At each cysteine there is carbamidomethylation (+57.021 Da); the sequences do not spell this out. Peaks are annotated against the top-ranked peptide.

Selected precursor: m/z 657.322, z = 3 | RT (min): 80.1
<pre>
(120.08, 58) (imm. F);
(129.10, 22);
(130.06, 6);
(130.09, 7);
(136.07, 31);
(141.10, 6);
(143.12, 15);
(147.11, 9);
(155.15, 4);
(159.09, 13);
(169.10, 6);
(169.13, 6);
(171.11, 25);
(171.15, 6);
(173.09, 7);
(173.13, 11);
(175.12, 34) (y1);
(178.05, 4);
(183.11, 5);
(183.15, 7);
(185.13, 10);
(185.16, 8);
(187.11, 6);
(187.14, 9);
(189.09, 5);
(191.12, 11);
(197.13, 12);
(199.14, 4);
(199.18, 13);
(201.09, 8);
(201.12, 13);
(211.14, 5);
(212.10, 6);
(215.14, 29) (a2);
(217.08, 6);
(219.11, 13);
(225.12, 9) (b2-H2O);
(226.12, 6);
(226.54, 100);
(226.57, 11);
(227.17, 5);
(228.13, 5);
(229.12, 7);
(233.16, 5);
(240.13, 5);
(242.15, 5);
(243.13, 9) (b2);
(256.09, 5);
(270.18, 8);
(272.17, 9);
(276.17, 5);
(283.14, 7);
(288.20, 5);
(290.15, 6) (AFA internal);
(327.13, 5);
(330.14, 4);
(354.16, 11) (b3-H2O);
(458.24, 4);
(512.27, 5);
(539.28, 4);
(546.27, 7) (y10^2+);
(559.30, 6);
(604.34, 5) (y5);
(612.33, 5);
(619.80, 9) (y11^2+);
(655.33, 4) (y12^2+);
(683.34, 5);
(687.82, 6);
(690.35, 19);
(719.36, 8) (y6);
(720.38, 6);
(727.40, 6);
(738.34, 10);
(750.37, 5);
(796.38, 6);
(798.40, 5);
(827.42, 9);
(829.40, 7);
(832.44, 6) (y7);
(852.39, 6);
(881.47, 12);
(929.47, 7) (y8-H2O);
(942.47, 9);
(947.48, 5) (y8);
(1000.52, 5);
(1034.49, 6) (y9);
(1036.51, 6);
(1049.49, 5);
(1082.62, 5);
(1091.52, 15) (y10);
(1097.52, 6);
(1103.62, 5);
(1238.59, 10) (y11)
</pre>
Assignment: ELEAFAAFGSDLDDVSKR
ID confidence: very high, 99%
Modifications: none
Elemental formula: C86H132N22O31
Theoretical neutral mass: 1968.9429 Da
Explained intensity: 26%
Backbone bonds with an ion: 10 of 17
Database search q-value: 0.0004
Neutral mass: 1968.944 Da
Residues the ladder does not order: E1-L2, E3-A6, D14-K17

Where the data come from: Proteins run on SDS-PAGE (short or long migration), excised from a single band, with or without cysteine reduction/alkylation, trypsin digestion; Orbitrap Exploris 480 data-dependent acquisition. Recorded for this sample: material: tomb wall material. The digest was prepared with trypsin. The experiment used Orbitrap Exploris 480 as its mass spectrometer.